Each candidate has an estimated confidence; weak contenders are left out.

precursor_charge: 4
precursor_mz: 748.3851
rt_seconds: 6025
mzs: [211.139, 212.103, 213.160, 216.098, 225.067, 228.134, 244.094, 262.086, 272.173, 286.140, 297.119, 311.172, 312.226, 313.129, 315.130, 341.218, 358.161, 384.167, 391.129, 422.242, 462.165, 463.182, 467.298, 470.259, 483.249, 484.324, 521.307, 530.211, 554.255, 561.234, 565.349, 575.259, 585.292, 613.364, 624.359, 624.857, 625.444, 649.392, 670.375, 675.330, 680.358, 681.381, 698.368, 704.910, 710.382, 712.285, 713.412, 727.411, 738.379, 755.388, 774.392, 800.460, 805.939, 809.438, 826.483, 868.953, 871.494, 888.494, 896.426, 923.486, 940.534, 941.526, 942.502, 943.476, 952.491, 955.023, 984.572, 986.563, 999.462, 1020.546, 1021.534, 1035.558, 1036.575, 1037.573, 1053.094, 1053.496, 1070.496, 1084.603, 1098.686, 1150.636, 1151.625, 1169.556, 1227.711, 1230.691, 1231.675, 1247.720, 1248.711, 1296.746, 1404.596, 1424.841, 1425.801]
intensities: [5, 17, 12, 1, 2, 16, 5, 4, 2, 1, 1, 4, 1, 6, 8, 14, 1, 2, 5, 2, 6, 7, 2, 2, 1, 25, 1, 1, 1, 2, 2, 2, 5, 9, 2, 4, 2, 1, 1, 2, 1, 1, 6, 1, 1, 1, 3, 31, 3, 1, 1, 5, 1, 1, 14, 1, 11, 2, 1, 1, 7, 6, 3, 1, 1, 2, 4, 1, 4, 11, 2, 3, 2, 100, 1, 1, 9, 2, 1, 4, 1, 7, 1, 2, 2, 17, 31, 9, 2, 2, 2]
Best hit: NLIEDLGDEAVM[+15.9949]NEAIPLPNVNEPVLR (confidence 99%)
Chemical formula: C129H212N34O45S
Error: +1.6 ppm
Share of listed intensity explained: 71%
Bond coverage: 17 of 26
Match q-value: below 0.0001
Source protein: E3 ubiquitin ligase complex SCF subunit (SMACR_01944, A0A8S8ZGP0)
Location: 37-63
Interpreted peaks:
| m/z | ion |
|---|---|
| 1037.573 | y9 |
| 727.411 | y6 |
| 484.324 | y4 |
| 212.103 | int. PN |
| 1247.720 | y11 |
| 228.134 | b2 |
| 826.483 | y7 |
| 341.218 | b3 |
| 213.160 | int. VL |
| 1020.546 | y9-NH3 |
| 1070.496 | b10 |
| 613.364 | y5 |
| 315.130 | int. NEA |
| 1169.556 | b11 |
| 940.534 | y8 |
| 462.165 | int. M[+15.9949]NEA |
| 698.368 | b6 |
| 391.129 | int. M[+15.9949]NE |
| 585.292 | b5 |
| 244.094 | int. NE |
| 262.086 | int. M[+15.9949]N |
| 999.462 | b9 |
| 1150.636 | y10 |
| 311.172 | int. PNV |
| 738.379 | b7-NH3 |
| 467.298 | y4-NH3 |
| 624.359 | y11²⁺ |
| 470.259 | b4 |
| 1230.691 | y11-NH3 |
| 422.242 | int. PLPN |
| 680.358 | b6-H2O |
| 521.307 | int. PLPNV |
| 952.491 | y17-NH3²⁺ |
| 297.119 | int. NEA-H2O |
| 923.486 | y8-NH3 |
| 216.098 | int. NE-CO |
| 809.438 | y7-NH3 |
| 554.255 | int. PNVNE |
| 286.140 | int. DLG |
| 670.375 | a6 |
| 358.161 | int. IED |
| 710.382 | y6-NH3 |
| 755.388 | b7 |

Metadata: The sample analysed here came from Sordaria macrospora. Sample conditions: strain: R19027 (wild type); genotype: wild type; genome: PRJNA391581; material: mycelium; time: 7 days; medium: BMM liquid medium; method: trypsin digestion, pH 8. Proteolytic enzyme: trypsin.